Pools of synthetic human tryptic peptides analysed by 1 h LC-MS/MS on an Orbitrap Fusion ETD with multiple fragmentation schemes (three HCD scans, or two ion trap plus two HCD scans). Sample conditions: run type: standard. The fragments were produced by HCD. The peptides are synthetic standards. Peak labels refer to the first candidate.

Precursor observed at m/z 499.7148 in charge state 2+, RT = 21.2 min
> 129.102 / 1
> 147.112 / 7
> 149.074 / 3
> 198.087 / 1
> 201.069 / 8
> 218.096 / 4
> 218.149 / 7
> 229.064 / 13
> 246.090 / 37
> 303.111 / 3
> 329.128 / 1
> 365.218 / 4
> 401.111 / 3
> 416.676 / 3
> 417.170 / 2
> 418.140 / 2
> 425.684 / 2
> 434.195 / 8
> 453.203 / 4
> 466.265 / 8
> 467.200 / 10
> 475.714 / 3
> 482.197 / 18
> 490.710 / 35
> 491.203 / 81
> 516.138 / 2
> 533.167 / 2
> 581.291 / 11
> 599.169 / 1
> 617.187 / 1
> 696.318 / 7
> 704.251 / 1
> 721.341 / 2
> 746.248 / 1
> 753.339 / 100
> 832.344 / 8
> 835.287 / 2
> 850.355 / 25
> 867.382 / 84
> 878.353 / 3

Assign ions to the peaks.
y1 +K: 147.112
y2 +A: 218.149
y3 +F: 365.218
y4 +T: 466.265
y5 +D: 581.291
y6 +D: 696.318
y7 +G: 753.339
y8 +N: 867.382
y8^2+: 434.195
b2 +MN: 246.090
b3 +G: 303.111
b4 +D: 418.140
b5 +D: 533.167
y1-18: 129.102
y8-17: 850.355
y8-17^2+: 425.684
b2-17: 229.064
b4-17: 401.111
b5-17: 516.138
b6-17: 617.187
b8-17: 835.287
a2: 218.096
p-18^2+: 490.710
p-17^2+: 491.203

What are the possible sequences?
MNGDDTFAK (0.99)

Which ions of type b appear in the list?
b2, b3, b4 and b5.

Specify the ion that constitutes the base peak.
m/z 753.339 = y7; the last 7 residues (GDDTFAK), charge 1+.

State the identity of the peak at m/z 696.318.
Peak m/z 696.318 -> y6: the last 6 residues (DDTFAK), charge 1+.

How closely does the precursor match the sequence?
Taking 499.7160 as the calculated m/z, the error equals -2.5 ppm.